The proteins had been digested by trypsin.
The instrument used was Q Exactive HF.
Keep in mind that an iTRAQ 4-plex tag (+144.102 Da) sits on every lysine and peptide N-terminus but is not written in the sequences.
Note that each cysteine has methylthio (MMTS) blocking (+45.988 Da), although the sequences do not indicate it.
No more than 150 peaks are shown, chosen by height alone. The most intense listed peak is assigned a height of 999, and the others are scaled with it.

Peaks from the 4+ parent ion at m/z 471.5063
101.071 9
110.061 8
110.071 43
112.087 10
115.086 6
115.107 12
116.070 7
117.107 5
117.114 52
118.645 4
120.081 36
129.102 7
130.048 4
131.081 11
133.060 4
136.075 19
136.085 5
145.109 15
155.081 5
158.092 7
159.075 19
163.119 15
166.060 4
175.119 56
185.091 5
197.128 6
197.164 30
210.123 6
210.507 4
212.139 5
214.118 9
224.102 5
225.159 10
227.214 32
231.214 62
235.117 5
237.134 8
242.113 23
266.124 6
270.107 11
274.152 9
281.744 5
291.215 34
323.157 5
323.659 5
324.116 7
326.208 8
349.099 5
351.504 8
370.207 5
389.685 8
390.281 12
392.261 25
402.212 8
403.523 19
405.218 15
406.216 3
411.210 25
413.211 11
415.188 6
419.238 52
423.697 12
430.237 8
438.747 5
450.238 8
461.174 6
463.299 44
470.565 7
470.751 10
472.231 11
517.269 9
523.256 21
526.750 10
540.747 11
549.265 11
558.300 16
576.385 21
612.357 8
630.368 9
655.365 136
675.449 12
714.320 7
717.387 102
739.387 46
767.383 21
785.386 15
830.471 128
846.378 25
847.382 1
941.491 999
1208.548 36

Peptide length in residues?
It has 14 residues.

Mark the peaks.
101.071 imm(Q), 110.071 imm(H), 115.107 tag reporter, 117.107 tag reporter, 117.114 tag reporter, 120.081 imm(F), 145.109 cleaved tag, 274.152 b1, 291.215 y1, 323.157 b4++, 392.261 y2, 403.523 b9+++, 411.210 b2, 415.188 b6-NH3++, 423.697 b6++, 463.299 y3, 540.747 b8++, 576.385 y4, 675.449 y5, 714.320 b5-H2O, 846.378 b6, 847.382 b6 13C, 1208.548 b9

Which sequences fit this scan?
EHFSSNPHQVIATK
Confidence: 0.99

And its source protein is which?
Glycosyl hydrolase family 95 N-terminal domain-containing protein (TRITD_4Bv1G152070, A0A9R0T795, Triticum turgidum), residues 175 to 188 (other genes whose proteins hold it: 5).